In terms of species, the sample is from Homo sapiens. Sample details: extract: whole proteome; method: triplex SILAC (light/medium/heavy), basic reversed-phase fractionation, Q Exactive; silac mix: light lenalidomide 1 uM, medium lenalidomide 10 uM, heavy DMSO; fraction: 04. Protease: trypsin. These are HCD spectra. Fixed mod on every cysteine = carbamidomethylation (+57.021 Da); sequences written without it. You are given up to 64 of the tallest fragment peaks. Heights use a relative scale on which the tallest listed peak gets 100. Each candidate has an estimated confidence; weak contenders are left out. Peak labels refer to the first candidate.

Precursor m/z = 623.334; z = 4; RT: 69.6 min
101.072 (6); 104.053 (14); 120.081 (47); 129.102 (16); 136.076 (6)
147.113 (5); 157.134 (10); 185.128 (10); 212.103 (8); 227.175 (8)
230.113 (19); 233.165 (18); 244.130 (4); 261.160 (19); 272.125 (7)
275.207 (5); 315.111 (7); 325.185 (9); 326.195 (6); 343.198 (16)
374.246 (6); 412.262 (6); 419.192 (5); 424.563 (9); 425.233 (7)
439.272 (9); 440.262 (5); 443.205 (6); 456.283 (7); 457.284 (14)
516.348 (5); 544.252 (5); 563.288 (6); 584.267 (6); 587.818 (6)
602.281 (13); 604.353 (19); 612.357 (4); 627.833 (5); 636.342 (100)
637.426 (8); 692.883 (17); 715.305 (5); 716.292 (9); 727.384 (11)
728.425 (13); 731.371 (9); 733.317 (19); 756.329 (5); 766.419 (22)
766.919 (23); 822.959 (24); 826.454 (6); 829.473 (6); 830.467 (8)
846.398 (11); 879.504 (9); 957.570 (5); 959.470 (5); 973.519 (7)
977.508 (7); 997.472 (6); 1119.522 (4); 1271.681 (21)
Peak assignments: y1 at 147.11; y2 at 275.21; y4 at 516.35; y6 at 728.43; y7 at 829.47; y8 at 957.57; y10^2 at 587.82; y11 at 1271.68; y11^2 at 636.34; y11^3 at 424.56; y12^2 at 692.88; y13^2 at 766.42; y14^2 at 822.96; y15^2 at 879.50; b2 at 185.13; b6 at 602.28; b7 at 733.32; b8 at 846.40; y1-H2O at 129.10; y11-NH3^2 at 627.83; b6-H2O at 584.27; b7-H2O at 715.31; b7-NH3 at 716.29; a2 at 157.13; int LL at 227.18; int LF-CO at 233.17; int LF at 261.16; int PGC at 315.11; int LLF at 374.25; int PGCK at 443.21; int PGCKT at 544.25; imm. Q at 101.07; imm. M at 104.05; imm. F at 120.08; y13^2 isotope at 766.92
Match: IADTSNMLLFIPGCKTPDQLKK [near certain, 99%]
Calculated mass: 2489.3022 Da
Matched intensity: 69%
Backbone bonds with an ion: 14 of 21
Protein: Sister chromatid cohesion protein DCC1 (DSCC1, Q9BVC3)
Protein positions: 85-106
Order not shown by the fragments: I1-A2, D3-N6, G13-C14, P17-D18, Q19-L20